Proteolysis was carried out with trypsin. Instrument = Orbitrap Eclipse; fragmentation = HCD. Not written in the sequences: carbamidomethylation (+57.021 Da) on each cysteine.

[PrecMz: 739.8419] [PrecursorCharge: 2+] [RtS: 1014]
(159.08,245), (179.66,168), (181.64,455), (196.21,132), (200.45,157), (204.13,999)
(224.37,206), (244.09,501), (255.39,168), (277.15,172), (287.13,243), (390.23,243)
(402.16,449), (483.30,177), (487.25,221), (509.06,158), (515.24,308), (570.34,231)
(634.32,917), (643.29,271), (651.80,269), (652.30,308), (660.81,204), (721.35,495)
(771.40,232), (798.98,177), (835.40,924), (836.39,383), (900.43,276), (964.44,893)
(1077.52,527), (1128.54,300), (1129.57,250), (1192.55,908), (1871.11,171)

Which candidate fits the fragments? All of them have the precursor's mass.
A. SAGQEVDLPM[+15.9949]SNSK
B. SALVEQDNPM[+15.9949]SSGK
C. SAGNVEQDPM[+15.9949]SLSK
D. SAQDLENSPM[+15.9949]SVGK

Answer: D (SAQDLENSPM[+15.9949]SVGK).

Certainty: firm
Annotation: 159.08 is b2, 204.13 is y2, 244.09 is internal QD, 287.13 is b3, 390.23 is y4, 402.16 is b4, 487.25 is a5, 515.24 is b5, 634.32 is y6, 651.80 is y12-H2O(2+), 652.30 is y12-NH3(2+), 660.81 is y12(2+), 721.35 is y7, 771.40 is y8-CH4SO, 835.40 is y8, 964.44 is y9, 1077.52 is y10, 1192.55 is y11